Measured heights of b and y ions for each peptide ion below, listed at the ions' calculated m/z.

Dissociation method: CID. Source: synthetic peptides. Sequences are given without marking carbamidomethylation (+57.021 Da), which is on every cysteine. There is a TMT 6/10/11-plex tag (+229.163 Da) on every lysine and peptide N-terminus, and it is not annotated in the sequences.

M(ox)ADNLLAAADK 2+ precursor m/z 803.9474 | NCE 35
376.276(1.00) <y1>
562.340(0.20) <y3>
563.270(0.40) <b3>
633.377(0.40) <y4>
704.414(0.40) <y5>
817.498(0.20) <y6>
1044.625(1.00) <y8>
1045.555(0.60) <b8>
1231.619(0.60) <b10>

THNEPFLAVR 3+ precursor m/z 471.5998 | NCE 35
175.119(0.03) <y1>
234.642(0.03) <b2^2>
274.187(0.03) <y2>
291.664(0.38) <b3^2>
331.218(0.04) <b1>
345.224(0.13) <y3>
351.719(0.39) <y6^2>
356.185(1.00) <b4^2>
404.711(0.07) <b5^2>
458.309(0.20) <y4>
478.245(0.06) <b6^2>
534.787(0.05) <b7^2>
570.306(0.05) <b8^2>
582.320(0.05) <b3>
605.377(0.14) <y5>
702.430(0.80) <y6>
711.362(0.34) <b4>
831.472(0.03) <y7>

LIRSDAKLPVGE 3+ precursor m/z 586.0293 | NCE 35
205.082(0.02) <y2>
304.150(0.01) <y3>
306.723(0.11) <b3^2>
343.254(0.09) <b1>
350.239(0.03) <b4^2>
401.203(0.19) <y4>
407.753(1.00) <b5^2>
443.271(0.33) <b6^2>
456.338(0.09) <b2>
471.795(0.03) <y7^2>
514.287(0.10) <y5>
529.308(0.03) <y8^2>
572.824(0.03) <y9^2>
612.439(0.05) <b3>
621.900(0.20) <b7^2>
650.875(0.04) <y10^2>
678.442(0.29) <b8^2>
699.471(0.09) <b4>
707.417(0.17) <y11^2>
726.969(0.08) <b9^2>
776.503(0.11) <b10^2>
805.014(0.06) <b11^2>
814.498(0.10) <b5>
871.545(0.04) <y6>
885.536(0.02) <b6>
942.582(0.38) <y7>
1057.609(0.02) <y8>
1144.641(0.02) <y9>

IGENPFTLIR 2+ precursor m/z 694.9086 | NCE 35
288.203(0.02) <y2>
343.254(0.34) <b1>
400.276(0.10) <b2>
401.287(0.07) <y3>
430.753(0.07) <y7^2>
495.274(0.18) <y8^2>
502.335(0.10) <y4>
529.318(0.66) <b3>
643.361(0.86) <b4>
649.403(0.06) <y5>
740.414(0.03) <b5>
746.456(0.47) <y6>
860.499(0.63) <y7>
887.482(0.18) <b6>
988.530(0.24) <b7>
989.541(0.19) <y8>
1046.563(1.00) <y9>
1101.614(0.37) <b8>
1214.698(0.48) <b9>